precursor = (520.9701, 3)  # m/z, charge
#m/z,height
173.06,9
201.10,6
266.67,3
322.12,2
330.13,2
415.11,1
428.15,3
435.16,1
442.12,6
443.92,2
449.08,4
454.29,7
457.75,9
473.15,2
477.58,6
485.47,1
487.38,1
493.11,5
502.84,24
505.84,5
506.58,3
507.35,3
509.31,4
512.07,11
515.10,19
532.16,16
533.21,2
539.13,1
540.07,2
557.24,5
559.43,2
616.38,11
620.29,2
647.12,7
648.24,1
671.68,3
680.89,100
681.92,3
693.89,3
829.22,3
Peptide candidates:
* TVENIK(tmt)DPLFR - almost certain, 99%
PTMs: a TMT 6/10/11-plex tag on K6
Elemental formula: C68[13C]4H118N17[15N]O20
Theoretical neutral mass: 1559.8874 Da
Matched intensity: 66%
Cleavages seen: 7 of 10
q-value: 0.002
Source protein: Cytoplasmic dynein 1 heavy chain 1 (Dync1h1, Q9JHU4)
Protein positions: 4399-4409
Organism: Mus musculus
Neutral mass: 1559.888 Da
Order taken from the database: T1-V2, P8-F10
Ions assigned: 532.16 (y_4); 266.67 (y_4^2); 647.12 (y_5 +D); 502.84 (y_6^2 +K(tmt)); 559.43 (y_7^2 +I); 616.38 (y_8^2 +N); 680.89 (y_9^2 +E); 201.10 (b_2 +TV); 330.13 (b_3 +E); 557.24 (b_5 +NI); 457.75 (b_6^2 +K(tmt)); 693.89 (b_10^2); 173.06 (a_2); 533.21 (y_4+i); 648.24 (y_5+i)

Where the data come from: Material from Mus musculus was analysed. The proteins had been digested by trypsin. Which fragmentation method? CID. The fragment scans are low resolution (about ±0.5 m/z).